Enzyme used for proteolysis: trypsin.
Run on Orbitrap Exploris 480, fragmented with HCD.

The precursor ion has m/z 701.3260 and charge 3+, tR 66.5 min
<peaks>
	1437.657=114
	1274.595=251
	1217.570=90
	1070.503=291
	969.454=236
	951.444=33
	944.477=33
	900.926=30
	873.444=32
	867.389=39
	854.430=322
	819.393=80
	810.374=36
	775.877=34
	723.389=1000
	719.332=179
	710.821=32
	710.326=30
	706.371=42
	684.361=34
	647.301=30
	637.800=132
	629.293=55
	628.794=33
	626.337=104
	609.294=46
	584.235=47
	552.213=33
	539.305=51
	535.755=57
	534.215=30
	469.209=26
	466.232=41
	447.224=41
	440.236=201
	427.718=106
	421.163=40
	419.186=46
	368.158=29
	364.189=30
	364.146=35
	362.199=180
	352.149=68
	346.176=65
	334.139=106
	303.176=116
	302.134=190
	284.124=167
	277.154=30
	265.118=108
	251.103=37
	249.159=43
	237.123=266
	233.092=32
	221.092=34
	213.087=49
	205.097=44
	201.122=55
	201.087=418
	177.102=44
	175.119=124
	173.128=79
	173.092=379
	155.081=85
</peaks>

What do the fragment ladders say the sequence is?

The neutral mass calculated from the precursor m/z 701.3260 and charge 3+ is 2100.956 Da.

The y ladder begins at 19.018 (water plus a proton) and is read from the C-terminus:
y1 175.119: +156.101 = R
y2 303.176: +128.057 = Q
y3 440.236: +137.060 = H
y4 539.305: +99.069 = V
y5 626.337: +87.032 = S
y6 723.389: +97.052 = P
y7 854.430: +131.041 = M
y8 969.454: +115.024 = D
y9 1070.503: +101.049 = T
y10 1217.570: +147.067 = F
y11 1274.595: +57.025 = G
y12 1437.657: +163.062 = Y
Intact peptide (MH+) less the final y ion: 664.31 = a gap, left open

With a proton (1.007) as the starting point, the b ladder from the N-terminus reads:
b2 201.087: +200.080 = a gap consistent with A + E, or C + P
b3 302.134: +101.047 = T

From b 302.134, y 1437.657 and the neutral mass: 363.18 = a gap, left open

What the steps support is [200.080]T[363.18]YGFTDMPSVHQR; they leave the rest open.

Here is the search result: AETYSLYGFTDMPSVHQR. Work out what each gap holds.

200.080 Da is AE, whose residues add up to 200.080.
363.18 Da is YSL, whose residues add up to 363.179.
The whole peptide comes to 2100.957 Da, against 2100.956 measured.

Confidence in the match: 99%
Interpreted peaks: a2 (173.092); internal SL-CO (173.128); y1 (175.119); internal GF-CO (177.102); b2 (201.087); internal SL (201.122); internal GF (205.097); internal YG (221.092); internal YS-H2O (233.092); internal TY-CO (237.123); internal LY-CO (249.159); internal YS (251.103); internal TY (265.118); internal LY (277.154); b3-H2O (284.124); b3 (302.134); y2 (303.176); internal TYS-H2O (334.139); internal YSL-H2O (346.176); internal TYS (352.149); y6++ (362.199); internal YSL (364.189); internal YGF (368.158); y7++ (427.718); y3 (440.236); internal YGFT (469.209); b5-H2O (534.215); y9++ (535.755); y4 (539.305); y10++ (609.294); y5 (626.337); y11-H2O++ (628.794); y11-NH3++ (629.293); y11++ (637.800); b6-H2O (647.301); y12-H2O++ (710.326); y12-NH3++ (710.821); y12++ (719.332); y6 (723.389); y13++ (775.877); b7-H2O (810.374); y14++ (819.393); y7 (854.430); b8-H2O (867.389); y15++ (900.926); y16++ (951.444); y8 (969.454); y9 (1070.503); y10 (1217.570); y11 (1274.595); y12 (1437.657)